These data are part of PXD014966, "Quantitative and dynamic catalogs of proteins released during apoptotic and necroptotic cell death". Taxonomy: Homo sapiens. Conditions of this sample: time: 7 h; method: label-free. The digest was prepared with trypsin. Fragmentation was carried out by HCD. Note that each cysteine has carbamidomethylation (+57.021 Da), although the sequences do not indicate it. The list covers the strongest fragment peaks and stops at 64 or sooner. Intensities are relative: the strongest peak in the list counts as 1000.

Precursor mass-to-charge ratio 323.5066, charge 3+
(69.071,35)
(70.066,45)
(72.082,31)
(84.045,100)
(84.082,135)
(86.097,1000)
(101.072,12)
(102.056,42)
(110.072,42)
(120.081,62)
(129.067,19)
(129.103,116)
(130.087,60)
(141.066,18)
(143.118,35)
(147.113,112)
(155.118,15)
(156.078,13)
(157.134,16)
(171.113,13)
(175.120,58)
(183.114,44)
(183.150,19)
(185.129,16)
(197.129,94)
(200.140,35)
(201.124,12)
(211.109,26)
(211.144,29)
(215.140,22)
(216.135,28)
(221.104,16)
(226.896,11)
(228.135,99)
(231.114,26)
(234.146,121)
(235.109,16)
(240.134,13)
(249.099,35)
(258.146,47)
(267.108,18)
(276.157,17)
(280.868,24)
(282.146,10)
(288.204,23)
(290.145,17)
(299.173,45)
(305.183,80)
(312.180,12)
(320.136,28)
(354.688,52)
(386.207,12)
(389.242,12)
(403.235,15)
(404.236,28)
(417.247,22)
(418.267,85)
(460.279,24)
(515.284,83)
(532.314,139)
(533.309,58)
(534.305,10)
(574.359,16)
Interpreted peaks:
y(1) +K	147.113
y(2) +E	276.157
y(3) +L	389.242
y(4) +A	460.279
y(5)(2+) +H	299.173
y(1)-H2O	129.103
y(1)-NH3	130.087
y(2)-H2O	258.146
y(6)-H2O(2+)	354.688
a(1)	102.056
a(2)	215.140
internal AL-CO	157.134
internal AL	185.129
internal EH-H2O	249.099
internal EH	267.108
imm(E-H2O)	84.045
imm(K-NH3)	84.082
imm(L/I)	86.097
imm(H)	110.072
Leading candidate: ELEHALEK
How sure: 99%
Modifications: none | Formula: C42H69N11O15 | Error: +0.5 ppm | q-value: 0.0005 | Source protein: Porphobilinogen deaminase (HMBS, P08397) | Protein positions: 80-87 | Protein's organism: Homo sapiens | Precursor neutral mass: 967.498 Da | Residues whose order the peaks leave open: E1-E3